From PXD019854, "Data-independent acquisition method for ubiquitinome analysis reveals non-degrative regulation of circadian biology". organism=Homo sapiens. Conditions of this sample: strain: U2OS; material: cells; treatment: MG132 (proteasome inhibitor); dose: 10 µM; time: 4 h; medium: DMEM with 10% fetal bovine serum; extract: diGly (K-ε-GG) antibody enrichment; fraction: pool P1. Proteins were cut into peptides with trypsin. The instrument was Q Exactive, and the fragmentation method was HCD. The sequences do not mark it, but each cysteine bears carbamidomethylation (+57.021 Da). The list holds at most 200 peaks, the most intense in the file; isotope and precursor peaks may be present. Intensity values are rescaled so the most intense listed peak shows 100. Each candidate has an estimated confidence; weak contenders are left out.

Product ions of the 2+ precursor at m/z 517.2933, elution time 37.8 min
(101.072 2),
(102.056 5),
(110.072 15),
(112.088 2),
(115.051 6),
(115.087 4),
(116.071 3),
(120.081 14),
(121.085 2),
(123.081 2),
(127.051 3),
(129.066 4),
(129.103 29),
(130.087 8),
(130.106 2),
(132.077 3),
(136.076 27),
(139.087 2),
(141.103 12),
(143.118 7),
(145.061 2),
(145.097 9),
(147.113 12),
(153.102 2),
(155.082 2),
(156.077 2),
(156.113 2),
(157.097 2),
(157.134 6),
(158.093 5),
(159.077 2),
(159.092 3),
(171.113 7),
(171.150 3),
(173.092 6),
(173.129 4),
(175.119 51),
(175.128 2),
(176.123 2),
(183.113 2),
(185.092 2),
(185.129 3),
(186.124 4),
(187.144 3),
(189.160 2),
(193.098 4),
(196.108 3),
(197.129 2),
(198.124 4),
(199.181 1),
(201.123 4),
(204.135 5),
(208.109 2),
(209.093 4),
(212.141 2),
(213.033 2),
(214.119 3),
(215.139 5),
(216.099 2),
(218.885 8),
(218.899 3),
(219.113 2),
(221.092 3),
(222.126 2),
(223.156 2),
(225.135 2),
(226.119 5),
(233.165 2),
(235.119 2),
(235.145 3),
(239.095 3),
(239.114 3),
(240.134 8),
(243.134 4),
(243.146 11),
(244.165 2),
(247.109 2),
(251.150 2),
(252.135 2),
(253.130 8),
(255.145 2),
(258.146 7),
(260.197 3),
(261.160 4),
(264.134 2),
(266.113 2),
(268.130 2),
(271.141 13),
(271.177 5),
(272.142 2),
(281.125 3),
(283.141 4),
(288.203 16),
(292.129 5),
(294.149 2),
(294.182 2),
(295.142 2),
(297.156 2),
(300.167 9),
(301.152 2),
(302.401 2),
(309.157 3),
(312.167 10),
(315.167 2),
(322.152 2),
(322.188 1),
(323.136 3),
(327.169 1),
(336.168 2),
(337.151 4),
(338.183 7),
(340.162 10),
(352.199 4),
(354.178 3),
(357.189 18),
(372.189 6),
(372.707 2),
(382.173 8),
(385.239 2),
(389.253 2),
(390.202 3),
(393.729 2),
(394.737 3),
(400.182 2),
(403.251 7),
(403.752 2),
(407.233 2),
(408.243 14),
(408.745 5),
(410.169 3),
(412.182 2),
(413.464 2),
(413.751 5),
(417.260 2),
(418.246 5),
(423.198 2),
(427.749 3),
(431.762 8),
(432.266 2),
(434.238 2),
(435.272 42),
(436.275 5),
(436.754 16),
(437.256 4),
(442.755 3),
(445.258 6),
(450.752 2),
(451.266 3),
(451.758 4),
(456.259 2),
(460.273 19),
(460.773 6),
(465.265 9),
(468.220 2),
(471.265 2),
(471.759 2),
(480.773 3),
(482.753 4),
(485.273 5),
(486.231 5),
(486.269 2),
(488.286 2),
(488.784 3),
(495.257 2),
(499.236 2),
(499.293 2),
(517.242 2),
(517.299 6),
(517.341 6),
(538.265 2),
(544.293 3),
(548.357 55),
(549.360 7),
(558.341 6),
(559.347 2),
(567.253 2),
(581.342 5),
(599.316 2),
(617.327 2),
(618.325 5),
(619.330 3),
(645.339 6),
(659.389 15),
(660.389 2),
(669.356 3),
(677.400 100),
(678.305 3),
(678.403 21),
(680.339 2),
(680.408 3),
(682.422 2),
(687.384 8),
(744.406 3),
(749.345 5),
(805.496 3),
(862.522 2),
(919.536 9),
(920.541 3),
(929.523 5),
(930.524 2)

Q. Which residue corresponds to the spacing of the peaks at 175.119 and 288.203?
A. Here the gap is 113.084, a match for leucine or isoleucine (L/I) with its residue mass of 113.084.

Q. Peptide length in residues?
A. Length: 7 residues.

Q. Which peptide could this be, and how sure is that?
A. NK(+114.04)EIFLR - 99%

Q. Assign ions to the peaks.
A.
y1: 175.119
y2: 288.203
y3: 435.272
y4: 548.357
y5: 677.400
y6: 919.536
y6++: 460.273
b2: 357.189
b3: 486.231
b4: 599.316
y1-NH3: 158.093
y2-NH3: 271.177
y3-H2O: 417.260
y3-NH3: 418.246
y5-H2O: 659.389
y6-H2O++: 451.266
y6-NH3++: 451.758
b2-NH3: 340.162
b3-H2O: 468.220
int(EI-CO): 215.139
int(IF-CO): 233.165
int(EI): 243.134
int(IF): 261.160
int(K(+114.04)E-H2O): 354.178
int(K(+114.04)E): 372.189
int(EIF): 390.202
int(K(+114.04)EI): 485.273
imm(E): 102.056
imm(R-NH3): 112.088
imm(F): 120.081
imm(F) 13C: 121.085
y1 13C: 176.123
y3 13C: 436.275
y6++ 13C: 460.773
y4 13C: 549.360
y5-H2O 13C: 660.389
y5 13C: 678.403
y6 13C: 920.541

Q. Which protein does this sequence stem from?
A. Heat shock protein HSP 90-alpha A2 (HSP90AA2P, Q14568), residues 40 to 46; the same sequence is also encoded elsewhere (other genes: 3).

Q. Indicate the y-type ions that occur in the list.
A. y1, y2, y3, y4, y5 and y6.

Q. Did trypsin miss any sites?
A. Count: 0.

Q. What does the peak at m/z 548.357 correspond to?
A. It is y4 at m/z 548.357: the last 4 residues (IFLR), charge 1+.